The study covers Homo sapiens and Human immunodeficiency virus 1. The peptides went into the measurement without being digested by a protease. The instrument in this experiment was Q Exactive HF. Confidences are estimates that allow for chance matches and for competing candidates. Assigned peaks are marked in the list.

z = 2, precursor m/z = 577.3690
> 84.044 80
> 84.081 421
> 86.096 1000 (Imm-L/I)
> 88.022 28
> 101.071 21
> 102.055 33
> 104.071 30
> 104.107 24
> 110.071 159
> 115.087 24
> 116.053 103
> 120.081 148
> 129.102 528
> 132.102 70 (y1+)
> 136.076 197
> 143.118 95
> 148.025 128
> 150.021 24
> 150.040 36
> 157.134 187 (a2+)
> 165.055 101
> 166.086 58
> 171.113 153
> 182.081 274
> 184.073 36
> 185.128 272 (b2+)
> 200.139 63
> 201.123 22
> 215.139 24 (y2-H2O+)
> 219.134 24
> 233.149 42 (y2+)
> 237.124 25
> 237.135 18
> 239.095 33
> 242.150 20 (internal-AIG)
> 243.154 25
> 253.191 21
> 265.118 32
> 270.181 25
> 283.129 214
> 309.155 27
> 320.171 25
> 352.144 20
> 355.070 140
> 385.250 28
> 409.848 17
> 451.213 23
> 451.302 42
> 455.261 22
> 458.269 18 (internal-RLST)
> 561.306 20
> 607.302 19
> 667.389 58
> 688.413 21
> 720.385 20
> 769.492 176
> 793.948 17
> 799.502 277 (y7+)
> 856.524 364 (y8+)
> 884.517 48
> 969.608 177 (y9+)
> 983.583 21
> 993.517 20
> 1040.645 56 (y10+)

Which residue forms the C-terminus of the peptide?
L/I (leucine or isoleucine).

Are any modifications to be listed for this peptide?
No reportable modification.

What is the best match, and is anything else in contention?
IAIGPLRLSTL (confident, 99%)
Another precursor seems to contribute: VAVDPSILARL/2 at m/z 577.35, with 171.113 b2+ | 270.181 b3+ | 769.492 y7+ | 884.517 y8+ | 983.583 y9+